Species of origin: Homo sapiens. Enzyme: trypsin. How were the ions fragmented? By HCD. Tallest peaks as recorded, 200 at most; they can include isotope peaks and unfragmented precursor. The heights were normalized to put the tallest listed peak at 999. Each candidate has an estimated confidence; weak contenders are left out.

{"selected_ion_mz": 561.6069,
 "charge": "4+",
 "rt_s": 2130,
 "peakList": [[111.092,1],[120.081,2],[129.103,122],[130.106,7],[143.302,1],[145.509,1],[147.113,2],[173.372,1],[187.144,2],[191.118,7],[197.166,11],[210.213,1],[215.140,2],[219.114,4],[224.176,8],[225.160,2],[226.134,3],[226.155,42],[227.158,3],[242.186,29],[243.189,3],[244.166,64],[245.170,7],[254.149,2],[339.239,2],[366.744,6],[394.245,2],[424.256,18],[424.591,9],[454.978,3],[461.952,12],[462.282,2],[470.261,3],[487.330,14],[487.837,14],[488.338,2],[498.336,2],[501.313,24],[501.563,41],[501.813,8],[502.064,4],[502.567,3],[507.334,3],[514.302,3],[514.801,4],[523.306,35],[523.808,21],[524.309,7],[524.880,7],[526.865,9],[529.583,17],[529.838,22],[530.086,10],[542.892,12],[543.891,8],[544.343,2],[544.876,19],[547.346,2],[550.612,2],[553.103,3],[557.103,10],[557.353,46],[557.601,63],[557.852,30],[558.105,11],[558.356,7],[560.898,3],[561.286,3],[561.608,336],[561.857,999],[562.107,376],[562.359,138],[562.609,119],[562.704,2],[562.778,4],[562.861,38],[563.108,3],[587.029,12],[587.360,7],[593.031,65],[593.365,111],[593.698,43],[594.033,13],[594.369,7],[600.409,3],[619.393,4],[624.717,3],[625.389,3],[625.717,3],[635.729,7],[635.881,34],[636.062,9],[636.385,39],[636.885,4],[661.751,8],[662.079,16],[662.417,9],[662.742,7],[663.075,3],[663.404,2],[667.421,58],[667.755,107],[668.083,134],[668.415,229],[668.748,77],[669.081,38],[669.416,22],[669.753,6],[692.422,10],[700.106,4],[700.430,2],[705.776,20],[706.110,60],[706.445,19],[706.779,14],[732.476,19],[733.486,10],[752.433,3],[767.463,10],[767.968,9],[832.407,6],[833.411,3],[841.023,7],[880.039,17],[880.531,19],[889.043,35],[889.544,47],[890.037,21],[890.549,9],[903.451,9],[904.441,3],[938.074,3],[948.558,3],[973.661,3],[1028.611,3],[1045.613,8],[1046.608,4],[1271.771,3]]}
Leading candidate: KLPKPPAKLPKPPVGPKPEPK (almost certain, 99%)
Modifications: none
Calculated mass: 2242.3929 Da
Taxon: Homo sapiens
Order taken from the database: P5-A7, P10-K11, P13-V14, G15-K17, P18-E19
Peaks accounted for:
- 561.608: precursor++++
- 129.103: y1-H2O+
- 593.365: y17+++ iso1
- 667.755: b19+++ iso1
- 593.031: y17+++
- 244.166: y2+
- 557.601: precursor-NH3++++ iso1
- 667.421: b19+++
- 889.544: y17++ iso1
- 557.353: precursor-NH3++++
- 593.698: y17+++ iso2
- 226.155: y2-H2O+
- 501.563: y19++++ iso1
- 636.385: y12++ iso1
- 523.306: y10++
- 889.043: y17++
- 635.881: y12++
- 557.852: precursor-NH3++++ iso2
- 242.186: b2+
- 501.313: y19++++
- 529.838: y20++++ iso1
- 523.808: y10++ iso1
- 705.776: y20+++
- 732.476: b7+
- 424.256: y12+++
- 880.039: y17-H2O++
- 529.583: y20++++
- 487.330: b9++
- 594.033: y17+++ iso3
- 461.952: y13+++
- 558.105: precursor-NH3++++ iso3
- 530.086: y20++++ iso2
- 557.103: precursor-H2O++++
- 692.422: y13++
- 733.486: b7+ iso1
- 636.062: y18+++ iso1
- 424.591: y12+++ iso1
- 501.813: y19++++ iso2
- 1045.613: y10+
- 224.176: b2-H2O+
- 130.106: y1-H2O+ iso1
- 245.170: y2+ iso1
- 635.729: y18+++
- 524.309: y10++ iso2
- 366.744: b7++
- 1046.608: y10+ iso1
- 619.393: int(PKPPAK)
- 514.801: y10-H2O++ iso1
- 502.064: y19++++ iso3
- 636.885: y12++ iso2
- 227.158: y2-H2O+ iso1
- 514.302: y10-H2O++
- 948.558: y9+
- 243.189: b2+ iso1
- 973.661: b9+
- 470.261: y4+
- 752.433: y7+
- 339.239: b3+
- 394.245: int(KPPA)
- 254.149: int(PVG)
- 147.113: y1+
- 225.160: b2-NH3+
- 462.282: y13+++ iso1